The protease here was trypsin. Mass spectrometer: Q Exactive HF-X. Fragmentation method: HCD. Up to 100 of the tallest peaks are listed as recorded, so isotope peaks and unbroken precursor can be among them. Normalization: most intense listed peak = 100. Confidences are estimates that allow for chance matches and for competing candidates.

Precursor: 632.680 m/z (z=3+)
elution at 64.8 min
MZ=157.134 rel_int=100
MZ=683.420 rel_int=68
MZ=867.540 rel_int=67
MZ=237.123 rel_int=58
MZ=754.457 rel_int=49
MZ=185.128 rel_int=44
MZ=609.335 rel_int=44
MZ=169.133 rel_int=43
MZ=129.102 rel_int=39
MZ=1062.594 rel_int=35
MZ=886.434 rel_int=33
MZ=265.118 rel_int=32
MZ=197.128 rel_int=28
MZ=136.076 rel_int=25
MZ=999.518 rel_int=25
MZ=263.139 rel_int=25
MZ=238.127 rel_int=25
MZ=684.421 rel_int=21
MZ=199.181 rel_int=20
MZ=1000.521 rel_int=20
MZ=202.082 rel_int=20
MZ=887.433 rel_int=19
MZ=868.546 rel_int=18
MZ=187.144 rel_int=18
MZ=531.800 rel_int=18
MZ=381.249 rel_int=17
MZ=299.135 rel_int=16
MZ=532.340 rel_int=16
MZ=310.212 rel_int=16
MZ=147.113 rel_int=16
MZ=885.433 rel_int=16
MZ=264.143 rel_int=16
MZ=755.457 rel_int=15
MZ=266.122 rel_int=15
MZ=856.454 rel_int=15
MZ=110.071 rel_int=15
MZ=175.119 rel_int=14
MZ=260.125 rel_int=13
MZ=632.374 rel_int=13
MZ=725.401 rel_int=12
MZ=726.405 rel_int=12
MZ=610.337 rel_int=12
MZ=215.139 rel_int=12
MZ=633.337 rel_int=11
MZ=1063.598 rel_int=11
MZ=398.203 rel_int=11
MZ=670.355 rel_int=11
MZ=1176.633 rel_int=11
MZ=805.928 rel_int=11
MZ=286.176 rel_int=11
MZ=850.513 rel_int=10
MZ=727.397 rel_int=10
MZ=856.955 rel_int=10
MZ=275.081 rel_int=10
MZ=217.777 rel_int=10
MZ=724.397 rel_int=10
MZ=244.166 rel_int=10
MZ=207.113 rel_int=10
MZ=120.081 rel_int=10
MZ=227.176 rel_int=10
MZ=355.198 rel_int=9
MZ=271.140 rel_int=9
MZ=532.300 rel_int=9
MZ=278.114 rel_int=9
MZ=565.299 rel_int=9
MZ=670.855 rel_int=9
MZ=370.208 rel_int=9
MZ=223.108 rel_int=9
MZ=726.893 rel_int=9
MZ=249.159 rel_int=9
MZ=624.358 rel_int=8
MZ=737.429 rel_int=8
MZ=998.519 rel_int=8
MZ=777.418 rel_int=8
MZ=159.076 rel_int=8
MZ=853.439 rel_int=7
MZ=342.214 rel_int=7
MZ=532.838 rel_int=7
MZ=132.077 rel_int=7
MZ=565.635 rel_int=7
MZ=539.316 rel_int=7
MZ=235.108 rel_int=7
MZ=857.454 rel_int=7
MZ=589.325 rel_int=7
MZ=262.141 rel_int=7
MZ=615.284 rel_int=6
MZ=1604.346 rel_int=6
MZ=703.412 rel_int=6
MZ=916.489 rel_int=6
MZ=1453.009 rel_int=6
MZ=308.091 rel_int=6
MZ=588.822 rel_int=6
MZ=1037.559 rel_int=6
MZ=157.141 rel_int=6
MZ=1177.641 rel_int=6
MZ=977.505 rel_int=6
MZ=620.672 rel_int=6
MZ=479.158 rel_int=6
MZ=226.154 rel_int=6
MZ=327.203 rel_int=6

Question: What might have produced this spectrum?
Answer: ALTGTLYNPDLKPHLDK [0.99]

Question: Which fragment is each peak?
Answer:
157.134  a2
185.128  b2
609.335  y5
129.102  y1-H2O
1062.594  y9
136.076  Y immonium
531.800  y9++
147.113  y1
856.454  y15++
110.071  H immonium
260.125  internal TGT
610.337  y5 M+1
1063.598  y9 M+1
670.355  y11++
1176.633  y10
805.928  y14++
286.176  b3
850.513  y7
727.397  y12++ M+1
856.955  y15++ M+1
532.300  y9++ M+1
670.855  y11++ M+1
726.893  y12++
737.429  y6
777.418  y13++
539.316  b6-H2O
857.454  y15++ M+2
589.325  y10++ M+1
262.141  y2
588.822  y10++
1177.641  y10 M+1

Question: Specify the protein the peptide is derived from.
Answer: Mrna export factor elf1 (A0A0F7SXJ0), residues 193 to 209.